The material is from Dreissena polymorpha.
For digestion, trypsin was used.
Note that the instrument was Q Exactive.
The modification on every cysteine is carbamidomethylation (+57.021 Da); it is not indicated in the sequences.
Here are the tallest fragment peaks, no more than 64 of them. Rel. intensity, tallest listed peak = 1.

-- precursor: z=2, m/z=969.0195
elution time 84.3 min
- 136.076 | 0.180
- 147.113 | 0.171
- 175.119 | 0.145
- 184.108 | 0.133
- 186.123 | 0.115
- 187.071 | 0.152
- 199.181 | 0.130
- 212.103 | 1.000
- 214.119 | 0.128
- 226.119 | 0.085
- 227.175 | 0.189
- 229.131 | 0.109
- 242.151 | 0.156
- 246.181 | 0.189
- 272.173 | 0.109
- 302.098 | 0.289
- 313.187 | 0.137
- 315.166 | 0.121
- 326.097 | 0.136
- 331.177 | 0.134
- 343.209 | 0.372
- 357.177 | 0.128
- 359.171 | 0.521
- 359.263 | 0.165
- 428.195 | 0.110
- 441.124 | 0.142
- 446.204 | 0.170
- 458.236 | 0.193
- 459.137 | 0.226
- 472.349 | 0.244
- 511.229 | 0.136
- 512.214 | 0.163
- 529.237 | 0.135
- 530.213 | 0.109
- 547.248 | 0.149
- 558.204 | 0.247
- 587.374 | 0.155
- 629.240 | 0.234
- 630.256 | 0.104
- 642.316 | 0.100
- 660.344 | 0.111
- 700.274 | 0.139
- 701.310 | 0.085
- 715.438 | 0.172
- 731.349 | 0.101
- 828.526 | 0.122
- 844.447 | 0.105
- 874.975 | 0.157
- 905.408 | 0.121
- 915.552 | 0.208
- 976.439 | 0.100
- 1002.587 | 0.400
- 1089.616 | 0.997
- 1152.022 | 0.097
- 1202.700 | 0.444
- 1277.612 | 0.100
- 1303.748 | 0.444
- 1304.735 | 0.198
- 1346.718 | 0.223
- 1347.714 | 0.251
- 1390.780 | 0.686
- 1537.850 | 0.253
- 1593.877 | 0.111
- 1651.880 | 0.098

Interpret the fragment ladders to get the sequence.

Charge 2+ and m/z 969.0195 put the neutral mass of the precursor at 1936.024 Da.

Reading from the C-terminal end, the y series starts at water plus a proton (19.018):
y1 147.113: +128.095 = K
y2 246.181: +99.068 = V
y3 359.263: +113.082 = L/I
y4 472.349: +113.086 = L/I
y5 587.374: +115.025 = D
y6 715.438: +128.064 = Q
y7 828.526: +113.088 = L/I
y8 915.552: +87.026 = S
y9 1002.587: +87.035 = S
y10 1089.616: +87.029 = S
y11 1202.700: +113.084 = L/I
y12 1303.748: +101.048 = T
y13 1390.780: +87.032 = S
y14 1537.850: +147.070 = F
y15 1651.880: +114.030 = N
Difference between MH+ and the last y ion: 285.15 = perhaps E + R, or V + W (order unknown)

Result: {285.15}NFSTLSSSLQDLLVK, incomplete where a mass is shown. L = Leu or Ile.

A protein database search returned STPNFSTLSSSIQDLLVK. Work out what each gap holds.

STP weighs 285.132, for the gap of 285.15.
Total: 1936.015 Da calculated, 1936.024 Da from the precursor.

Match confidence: confident
Assignments: {"147.113": "y1", "246.181": "y2", "357.177": "IQD internal", "359.171": "PNF internal", "359.263": "y3", "446.204": "PNFS internal", "472.349": "y4", "529.237": "b5-H2O", "547.248": "b5", "587.374": "y5", "715.438": "y6", "828.526": "y7", "874.975": "y16 2+", "915.552": "y8", "1002.587": "y9", "1089.616": "y10", "1202.700": "y11", "1303.748": "y12", "1390.780": "y13", "1537.850": "y14", "1651.880": "y15"}